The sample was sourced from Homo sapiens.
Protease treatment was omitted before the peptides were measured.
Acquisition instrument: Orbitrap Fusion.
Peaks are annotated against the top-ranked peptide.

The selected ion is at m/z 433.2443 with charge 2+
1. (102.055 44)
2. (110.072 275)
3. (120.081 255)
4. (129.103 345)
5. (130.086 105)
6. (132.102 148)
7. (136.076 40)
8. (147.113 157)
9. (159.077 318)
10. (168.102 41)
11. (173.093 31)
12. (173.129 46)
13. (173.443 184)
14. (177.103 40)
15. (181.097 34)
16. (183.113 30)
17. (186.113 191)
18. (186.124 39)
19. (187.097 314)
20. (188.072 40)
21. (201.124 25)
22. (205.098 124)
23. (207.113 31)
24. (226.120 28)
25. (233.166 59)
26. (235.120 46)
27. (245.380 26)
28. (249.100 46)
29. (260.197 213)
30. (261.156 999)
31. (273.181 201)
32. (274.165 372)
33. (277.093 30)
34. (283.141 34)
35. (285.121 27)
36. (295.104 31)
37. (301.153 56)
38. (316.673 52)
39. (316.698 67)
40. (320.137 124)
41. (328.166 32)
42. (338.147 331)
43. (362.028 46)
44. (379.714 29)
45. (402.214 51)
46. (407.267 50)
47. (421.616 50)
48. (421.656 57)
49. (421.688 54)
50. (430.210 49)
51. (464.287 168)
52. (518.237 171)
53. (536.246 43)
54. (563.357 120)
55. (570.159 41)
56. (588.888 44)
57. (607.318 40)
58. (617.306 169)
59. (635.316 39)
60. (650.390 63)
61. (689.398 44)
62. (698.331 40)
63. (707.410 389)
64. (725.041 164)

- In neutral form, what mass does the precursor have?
  864.474 Da, found by subtracting 1.00728 from the m/z and multiplying the difference by 2.

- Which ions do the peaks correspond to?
    120.081 Imm-F
  129.103 y1-H2O
  130.086 y1-NH3
  147.113 y1
  159.077 b2
  260.197 y2
  285.121 b4-H2O
  301.153 int GSVG
  407.267 y3
  464.287 y4
  563.357 y5
  650.390 y6
  689.398 y7-H2O
  707.410 y7

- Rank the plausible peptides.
  SAGSVGFLK, 99%

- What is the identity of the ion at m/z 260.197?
  The ion at m/z 260.197 is y2, corresponding to the last 2 residues (LK), charge 1+.

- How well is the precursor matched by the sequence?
  The error is +4.1 ppm, given a calculated m/z of 433.2425.

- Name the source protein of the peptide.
  PH and SEC7 domain-containing protein 3 (PSD3, Q9NYI0), residues 262 to 270.